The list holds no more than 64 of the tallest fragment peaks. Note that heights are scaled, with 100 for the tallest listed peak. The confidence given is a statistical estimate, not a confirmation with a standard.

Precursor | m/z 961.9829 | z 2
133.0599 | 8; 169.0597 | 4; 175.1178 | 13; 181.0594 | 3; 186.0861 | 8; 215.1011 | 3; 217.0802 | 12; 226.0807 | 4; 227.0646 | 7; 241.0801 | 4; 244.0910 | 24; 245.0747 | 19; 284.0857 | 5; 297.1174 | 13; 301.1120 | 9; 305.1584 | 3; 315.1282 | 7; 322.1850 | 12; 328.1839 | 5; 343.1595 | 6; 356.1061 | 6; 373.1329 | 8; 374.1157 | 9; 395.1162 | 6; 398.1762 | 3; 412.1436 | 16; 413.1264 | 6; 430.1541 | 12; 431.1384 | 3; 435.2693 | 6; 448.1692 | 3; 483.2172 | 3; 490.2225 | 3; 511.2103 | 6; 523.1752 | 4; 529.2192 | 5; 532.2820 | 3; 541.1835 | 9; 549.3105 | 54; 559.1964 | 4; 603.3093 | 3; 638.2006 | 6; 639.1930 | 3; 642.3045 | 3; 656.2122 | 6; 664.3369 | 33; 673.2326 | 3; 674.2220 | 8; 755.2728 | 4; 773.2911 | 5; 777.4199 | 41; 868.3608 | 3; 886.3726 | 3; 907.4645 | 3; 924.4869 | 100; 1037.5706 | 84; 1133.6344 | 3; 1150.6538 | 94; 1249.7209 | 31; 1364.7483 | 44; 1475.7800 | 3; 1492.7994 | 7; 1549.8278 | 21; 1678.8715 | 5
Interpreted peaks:
* 175.1178 = y1
* 322.1850 = y2
* 435.2693 = y3
* 549.3105 = y4
* 664.3369 = y5
* 777.4199 = y6
* 924.4869 = y7
* 1037.5706 = y8
* 1150.6538 = y9
* 1249.7209 = y10
* 1364.7483 = y11
* 1492.7994 = y12
* 1549.8278 = y13
* 1678.8715 = y14
* 245.0747 = b2
* 374.1157 = b3
* 431.1384 = b4
* 559.1964 = b5
* 674.2220 = b6
* 773.2911 = b7
* 886.3726 = b8
* 305.1584 = y2-NH3
* 532.2820 = y4-NH3
* 907.4645 = y7-NH3
* 1133.6344 = y9-NH3
* 1475.7800 = y12-NH3
* 227.0646 = b2-H2O
* 356.1061 = b3-H2O
* 413.1264 = b4-H2O
* 541.1835 = b5-H2O
* 656.2122 = b6-H2O
* 755.2728 = b7-H2O
* 868.3608 = b8-H2O
* 217.0802 = a2
* 186.0861 = int. GQ
* 215.1011 = int. DV
* 244.0910 = int. QD
* 297.1174 = int. EGQ-H2O
* 301.1120 = int. GQD
* 315.1282 = int. EGQ
* 328.1839 = int. DVL
* 343.1595 = int. QDV
* 430.1541 = int. EGQD
* 490.2225 = int. FIDN
Sequence: DQ[Deamidated]EGQDVLLFIDNIFR (0.95)
Mods: deamidation on Q2
Chemical formula: C86H131N21O29
Precursor mass error: +4.7 ppm
Matched intensity: 88%
Backbone bonds with an ion: 14 of 15
Measured neutral mass: 1921.951 Da
Residues whose order the peaks leave open: D1-Q2

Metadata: The origin of the sample is Mus musculus. Conditions of this sample: genotype: wild type. Proteins were cut into peptides with trypsin. The peptide ions were fragmented by HCD; the mass spectrometer was Q Exactive Plus.